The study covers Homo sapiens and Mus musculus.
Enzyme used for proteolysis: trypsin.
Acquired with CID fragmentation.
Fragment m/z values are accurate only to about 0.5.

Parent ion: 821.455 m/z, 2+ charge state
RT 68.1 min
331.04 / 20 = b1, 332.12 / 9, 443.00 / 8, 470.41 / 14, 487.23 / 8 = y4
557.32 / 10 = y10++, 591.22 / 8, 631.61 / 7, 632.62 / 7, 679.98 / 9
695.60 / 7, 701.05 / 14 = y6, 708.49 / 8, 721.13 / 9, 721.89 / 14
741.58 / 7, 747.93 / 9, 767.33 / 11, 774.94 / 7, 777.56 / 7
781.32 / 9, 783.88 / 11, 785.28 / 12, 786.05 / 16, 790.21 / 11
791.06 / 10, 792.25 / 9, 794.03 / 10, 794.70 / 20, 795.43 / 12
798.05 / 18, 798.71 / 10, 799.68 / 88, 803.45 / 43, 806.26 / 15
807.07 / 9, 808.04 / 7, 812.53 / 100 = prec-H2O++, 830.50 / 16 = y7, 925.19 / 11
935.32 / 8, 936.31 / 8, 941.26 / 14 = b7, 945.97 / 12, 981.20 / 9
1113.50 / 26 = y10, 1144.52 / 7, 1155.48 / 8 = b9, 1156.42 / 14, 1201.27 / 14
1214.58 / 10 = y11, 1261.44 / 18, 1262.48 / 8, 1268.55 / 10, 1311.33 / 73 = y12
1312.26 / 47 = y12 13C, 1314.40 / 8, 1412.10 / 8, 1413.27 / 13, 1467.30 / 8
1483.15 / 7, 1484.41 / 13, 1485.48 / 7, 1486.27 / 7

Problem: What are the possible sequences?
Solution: [TMT6plex]-TPTPSVETLPQSR (confident)

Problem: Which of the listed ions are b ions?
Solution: b1, b7 and b9.